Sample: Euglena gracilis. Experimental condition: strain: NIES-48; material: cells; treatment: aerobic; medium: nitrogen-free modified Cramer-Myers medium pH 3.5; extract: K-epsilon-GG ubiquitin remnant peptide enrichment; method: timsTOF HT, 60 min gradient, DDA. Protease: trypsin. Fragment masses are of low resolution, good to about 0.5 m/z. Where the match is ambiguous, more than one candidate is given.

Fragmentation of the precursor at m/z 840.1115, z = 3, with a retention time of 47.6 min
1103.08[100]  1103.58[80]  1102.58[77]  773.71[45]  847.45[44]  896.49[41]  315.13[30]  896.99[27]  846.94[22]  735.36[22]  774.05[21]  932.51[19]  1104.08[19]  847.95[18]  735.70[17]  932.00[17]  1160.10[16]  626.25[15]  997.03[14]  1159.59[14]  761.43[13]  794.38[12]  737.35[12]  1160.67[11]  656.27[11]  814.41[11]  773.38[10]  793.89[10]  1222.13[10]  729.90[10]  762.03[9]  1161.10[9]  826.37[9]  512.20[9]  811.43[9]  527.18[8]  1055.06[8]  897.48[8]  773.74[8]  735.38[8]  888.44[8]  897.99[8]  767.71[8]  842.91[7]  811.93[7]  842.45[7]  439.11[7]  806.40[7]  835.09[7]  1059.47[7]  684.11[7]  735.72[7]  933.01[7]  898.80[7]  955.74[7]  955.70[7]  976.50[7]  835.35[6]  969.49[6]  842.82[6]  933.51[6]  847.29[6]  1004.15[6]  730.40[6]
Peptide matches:
#1 SINPDEAVAYGAAVQASILTGQKSK	high
Mods: none
Formula: C109H180N30O38
Calculated monoisotopic mass: 2517.3075 Da
Protein: Heat shock protein 70 (Q6WGI4)
Peak labels: 315.13 -> b3, 527.18 -> b5, 656.27 -> b6, 729.90 -> y15^2, 735.70 -> y22^3, 761.43 -> y7, 773.71 -> y23^3, 811.43 -> y16^2, 826.37 -> b8, 847.45 -> y17^2, 896.49 -> y18^2, 932.51 -> y19^2, 997.03 -> y20^2, 1103.08 -> y22^2, 1159.59 -> y23^2, 1160.67 -> y11